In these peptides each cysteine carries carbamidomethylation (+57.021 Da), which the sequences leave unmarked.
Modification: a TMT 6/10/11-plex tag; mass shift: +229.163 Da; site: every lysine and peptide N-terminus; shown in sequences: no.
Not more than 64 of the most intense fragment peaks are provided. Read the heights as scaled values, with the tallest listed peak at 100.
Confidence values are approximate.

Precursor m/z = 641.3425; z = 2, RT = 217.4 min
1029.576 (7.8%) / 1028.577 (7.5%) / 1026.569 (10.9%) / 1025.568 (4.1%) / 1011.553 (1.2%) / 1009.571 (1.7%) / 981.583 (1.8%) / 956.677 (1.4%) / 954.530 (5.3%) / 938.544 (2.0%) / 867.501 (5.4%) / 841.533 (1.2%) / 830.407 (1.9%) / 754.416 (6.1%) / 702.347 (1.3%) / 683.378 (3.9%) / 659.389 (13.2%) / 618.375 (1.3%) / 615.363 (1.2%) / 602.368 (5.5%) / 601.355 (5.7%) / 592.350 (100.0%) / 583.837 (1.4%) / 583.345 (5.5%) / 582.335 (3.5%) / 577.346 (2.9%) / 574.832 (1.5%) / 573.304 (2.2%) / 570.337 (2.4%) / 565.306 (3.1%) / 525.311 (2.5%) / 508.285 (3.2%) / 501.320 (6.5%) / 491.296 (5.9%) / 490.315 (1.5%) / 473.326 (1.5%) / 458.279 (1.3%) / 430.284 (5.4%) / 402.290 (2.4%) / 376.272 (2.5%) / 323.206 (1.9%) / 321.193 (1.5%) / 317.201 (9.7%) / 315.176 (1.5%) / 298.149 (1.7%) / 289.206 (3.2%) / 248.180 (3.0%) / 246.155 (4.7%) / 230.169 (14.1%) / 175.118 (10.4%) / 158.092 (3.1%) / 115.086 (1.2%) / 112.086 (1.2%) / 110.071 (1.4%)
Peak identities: y1 +R 175.12 | y2 +A 246.16 | b1 +S 317.20 | b2 +I 430.28 | b3 +A 501.32 | b4 +T 602.37 | b5 +G 659.39 | y1-NH3 158.09 | y3-H3PO4 315.18 | y5-H3PO4 525.31 | y6-H3PO4 582.34 | y7-H3PO4 683.38 | y8-H3PO4 754.42 | y9-H3PO4 867.50 | b8-H3PO4 938.54 | a1 289.21 | a2 402.29 | a3 473.33 | precursor-H3PO4++ 592.35 | imm R-NH3 112.09 | cleaved tag 230.17
ID: SIATGPLS[Phospho]AR
Assignment confidence: 99%
Molecular formula: C49[13C]4H94N14[15N]O19P; Monoisotopic mass: 1280.6693 Da; Matched intensity: 68%; Cleavages seen: 7 of 9; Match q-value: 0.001; Species: Chlamydomonas reinhardtii

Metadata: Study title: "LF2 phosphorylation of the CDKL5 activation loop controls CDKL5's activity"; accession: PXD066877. Sample organism: Chlamydomonas reinhardtii. Experimental condition: method: TMT 6-plex, Q Exactive Plus. Enzyme: trypsin. The method of fragmentation was HCD.